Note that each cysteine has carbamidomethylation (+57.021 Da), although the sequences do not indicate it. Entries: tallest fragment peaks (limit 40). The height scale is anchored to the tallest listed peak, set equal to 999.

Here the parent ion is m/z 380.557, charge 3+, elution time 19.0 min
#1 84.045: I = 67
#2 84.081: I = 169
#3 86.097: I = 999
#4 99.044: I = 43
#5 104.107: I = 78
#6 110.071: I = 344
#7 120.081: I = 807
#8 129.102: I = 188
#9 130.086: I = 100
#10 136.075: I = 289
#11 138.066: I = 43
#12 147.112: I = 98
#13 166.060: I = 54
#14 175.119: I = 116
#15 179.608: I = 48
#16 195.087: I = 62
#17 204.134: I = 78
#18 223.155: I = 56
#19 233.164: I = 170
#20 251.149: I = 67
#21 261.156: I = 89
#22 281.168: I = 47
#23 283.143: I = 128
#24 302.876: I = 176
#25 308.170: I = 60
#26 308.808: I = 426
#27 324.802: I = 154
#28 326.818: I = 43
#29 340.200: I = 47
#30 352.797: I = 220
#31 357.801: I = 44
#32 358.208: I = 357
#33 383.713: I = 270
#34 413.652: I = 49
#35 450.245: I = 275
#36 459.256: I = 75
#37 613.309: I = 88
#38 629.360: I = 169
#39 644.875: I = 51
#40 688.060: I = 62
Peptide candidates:
  LFLHGITPGGK (prob. 99%)
Molecular formula: C54H86N14O13
Monoisotopic mass: 1138.6499 Da
Intensity explained: 63%
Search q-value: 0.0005
Measured neutral mass: 1138.649 Da
Residues the ladder does not order: L1-F2, G5-I6, P8-G9
Explained peaks:
86.097	immonium L/I
120.081	immonium F
358.208	y4
110.071	immonium H
383.713	y8²⁺
129.102	y1-H2O
233.164	a2
629.360	y7
84.081	immonium K-NH3
130.086	y1-NH3
147.112	y1
261.156	b2
204.134	y2
459.256	y5
251.149	internal LH
195.087	internal HG
308.170	internal LHG
223.155	internal LH-CO
179.608	y4²⁺
340.200	y4-H2O

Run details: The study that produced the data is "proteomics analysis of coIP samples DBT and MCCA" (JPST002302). The specimen is from Mus musculus. Protein cleavage by trypsin. Acquisition: HCD on Q Exactive.